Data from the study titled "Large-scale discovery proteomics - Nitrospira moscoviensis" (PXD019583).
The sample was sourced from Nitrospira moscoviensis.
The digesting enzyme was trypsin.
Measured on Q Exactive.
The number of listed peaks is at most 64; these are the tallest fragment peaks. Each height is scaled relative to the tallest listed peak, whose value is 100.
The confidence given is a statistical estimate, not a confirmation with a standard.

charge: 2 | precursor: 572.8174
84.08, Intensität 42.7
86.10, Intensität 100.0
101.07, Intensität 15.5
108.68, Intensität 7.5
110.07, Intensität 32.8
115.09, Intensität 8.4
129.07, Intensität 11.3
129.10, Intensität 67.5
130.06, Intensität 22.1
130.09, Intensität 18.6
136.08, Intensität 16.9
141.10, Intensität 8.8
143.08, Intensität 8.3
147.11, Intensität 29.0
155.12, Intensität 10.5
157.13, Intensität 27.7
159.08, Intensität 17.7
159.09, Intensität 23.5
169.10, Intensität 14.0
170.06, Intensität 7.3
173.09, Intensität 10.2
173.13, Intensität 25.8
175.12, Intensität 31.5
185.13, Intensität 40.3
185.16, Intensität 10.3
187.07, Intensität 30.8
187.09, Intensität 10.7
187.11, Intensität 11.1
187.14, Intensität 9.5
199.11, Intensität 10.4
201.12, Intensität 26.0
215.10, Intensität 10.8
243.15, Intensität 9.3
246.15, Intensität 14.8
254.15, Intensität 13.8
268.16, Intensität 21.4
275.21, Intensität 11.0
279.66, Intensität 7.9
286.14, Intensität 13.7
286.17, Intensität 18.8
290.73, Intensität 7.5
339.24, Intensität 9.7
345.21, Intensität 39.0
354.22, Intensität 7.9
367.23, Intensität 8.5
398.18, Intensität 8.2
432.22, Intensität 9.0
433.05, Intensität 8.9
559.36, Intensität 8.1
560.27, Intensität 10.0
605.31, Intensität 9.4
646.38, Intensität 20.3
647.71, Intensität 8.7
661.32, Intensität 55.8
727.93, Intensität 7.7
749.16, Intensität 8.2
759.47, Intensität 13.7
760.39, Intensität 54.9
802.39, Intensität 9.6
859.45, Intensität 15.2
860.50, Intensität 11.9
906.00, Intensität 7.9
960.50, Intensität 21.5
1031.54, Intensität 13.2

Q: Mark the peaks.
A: 175.12 y1 +R | 246.15 y2 +A | 432.22 y4 +GE | 560.27 y5 +Q | 661.32 y6 +T | 760.39 y7 +V | 859.45 y8 +V | 960.50 y9 +T | 1031.54 y10 +A | 185.13 b2 +IA | 286.17 b3 +T | 268.16 b3-H2O | 367.23 b4-H2O | 157.13 a2 | 86.10 immonium L/I | 101.07 immonium Q

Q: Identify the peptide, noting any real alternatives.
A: IATVVTQGEAR
How sure: secure

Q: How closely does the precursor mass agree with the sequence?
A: Calculated m/z 572.8197 implies an error of -4.0 ppm.

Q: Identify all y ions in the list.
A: y1, y2, y4, y5, y6, y7, y8, y9 and y10.

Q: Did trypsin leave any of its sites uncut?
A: Zero.